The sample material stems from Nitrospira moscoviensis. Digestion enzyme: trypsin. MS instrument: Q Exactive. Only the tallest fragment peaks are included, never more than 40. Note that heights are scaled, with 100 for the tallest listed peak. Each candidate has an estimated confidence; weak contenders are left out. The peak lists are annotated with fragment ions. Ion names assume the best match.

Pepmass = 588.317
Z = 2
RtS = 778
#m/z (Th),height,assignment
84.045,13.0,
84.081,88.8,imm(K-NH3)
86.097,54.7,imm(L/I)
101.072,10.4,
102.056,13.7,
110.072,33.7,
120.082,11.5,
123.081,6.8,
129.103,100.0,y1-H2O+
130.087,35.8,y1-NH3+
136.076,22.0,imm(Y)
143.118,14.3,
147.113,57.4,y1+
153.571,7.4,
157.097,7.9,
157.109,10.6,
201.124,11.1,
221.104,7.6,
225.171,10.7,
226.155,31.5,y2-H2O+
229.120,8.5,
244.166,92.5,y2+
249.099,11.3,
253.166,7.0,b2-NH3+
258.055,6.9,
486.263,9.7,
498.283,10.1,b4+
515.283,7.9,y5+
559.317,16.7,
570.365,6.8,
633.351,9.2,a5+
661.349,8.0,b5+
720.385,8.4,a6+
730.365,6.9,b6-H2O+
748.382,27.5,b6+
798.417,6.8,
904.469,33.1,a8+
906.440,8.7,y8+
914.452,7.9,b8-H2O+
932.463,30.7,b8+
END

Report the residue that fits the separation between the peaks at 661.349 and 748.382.
The gap equals 87.033 and corresponds to serine (S), which has a residue mass of 87.032.

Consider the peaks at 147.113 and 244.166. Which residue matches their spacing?
Delta = 97.053; match: proline (P) (residue mass 97.053).

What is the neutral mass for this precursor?
First m/z − 1.00728, then × 2: 1174.619 Da.

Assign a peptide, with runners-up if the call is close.
RIPMYSPSPK
ID confidence: 99%

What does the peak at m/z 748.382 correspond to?
m/z 748.382: b6+, the first 6 residues (RIPMYS), charge 1+.

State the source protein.
Glutamine synthetase (glnA, A0A0K2G9R8), residues 343 to 352.

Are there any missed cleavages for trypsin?
The missed-cleavage count is 1, with no cut after R1.